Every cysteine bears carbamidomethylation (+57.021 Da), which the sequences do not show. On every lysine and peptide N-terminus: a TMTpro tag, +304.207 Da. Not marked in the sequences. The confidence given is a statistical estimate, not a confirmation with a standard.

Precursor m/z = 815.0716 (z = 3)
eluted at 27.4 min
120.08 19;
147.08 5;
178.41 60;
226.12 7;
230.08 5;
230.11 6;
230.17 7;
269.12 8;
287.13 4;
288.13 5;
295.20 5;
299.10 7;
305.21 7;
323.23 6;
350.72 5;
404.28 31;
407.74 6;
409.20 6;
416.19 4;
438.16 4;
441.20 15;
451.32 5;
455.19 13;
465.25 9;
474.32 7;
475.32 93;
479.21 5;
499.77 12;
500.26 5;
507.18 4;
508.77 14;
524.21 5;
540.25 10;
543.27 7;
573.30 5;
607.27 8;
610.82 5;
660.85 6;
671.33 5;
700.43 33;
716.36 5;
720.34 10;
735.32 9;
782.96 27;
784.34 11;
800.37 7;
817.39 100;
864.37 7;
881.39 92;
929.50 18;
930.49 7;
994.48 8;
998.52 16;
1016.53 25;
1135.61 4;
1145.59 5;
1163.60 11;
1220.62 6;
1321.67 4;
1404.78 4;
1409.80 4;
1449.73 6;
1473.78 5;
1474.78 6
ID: VAPQNDSFGTQLPPM[Oxidation]HQQQ
ID confidence: very strong, 98%
Also possible: -
Modified residues: oxidation on M15 | Formula: C99[13C]7H164N28[15N]2O34S | Monoisotopic mass: 2442.1922 Da | Mass error: +0.3 ppm | Matched intensity: 70% | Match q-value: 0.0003 | Protein match: Far upstream element-binding protein 1 (FUBP1, Q96AE4) | Location: 78-96 | Termini: one end was not made by the enzyme
Peaks accounted for:
* 817.39 = y7-64
* 475.32 = b2
* 881.39 = y7
* 700.43 = b4
* 404.28 = b1
* 1016.53 = b7
* 120.08 = immonium F
* 929.50 = b6
* 998.52 = b7-18
* 441.20 = y7^2+
* 455.19 = int PQND
* 784.34 = y6
* 1163.60 = b8
* 720.34 = y6-64
* 540.25 = y4
* 735.32 = int PPM[Oxidation]HQQ
* 994.48 = y8
* 269.12 = int GTQ-18
* 607.27 = int PPM[Oxidation]HQ
* 305.21 = intact tag
* 864.37 = y7-17
* 226.12 = int PQ
* 409.20 = y7-64^2+
* 230.11 = int TQ
* 1220.62 = b9
* 1449.73 = b11
* 479.21 = int PPM[Oxidation]H
* 1145.59 = b8-18
* 147.08 = y1
* 230.08 = int ND
* 287.13 = int GTQ
* 1321.67 = b10
* 1135.61 = a8

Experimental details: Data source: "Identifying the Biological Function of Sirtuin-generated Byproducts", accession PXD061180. The biological source of the sample is Homo sapiens. Experimental condition: strain: HCT116; material: cell lysate; extract: soluble fraction after 48-58 °C heat gradient; multiplexed treatments: water control, O-acetyl-ADP-ribose, ADP-ribose, nicotinamide, NAD, AMP (1 mM each). Peptides were generated by digestion with trypsin. MS2 spectra: HCD, acquired on Orbitrap Fusion Lumos.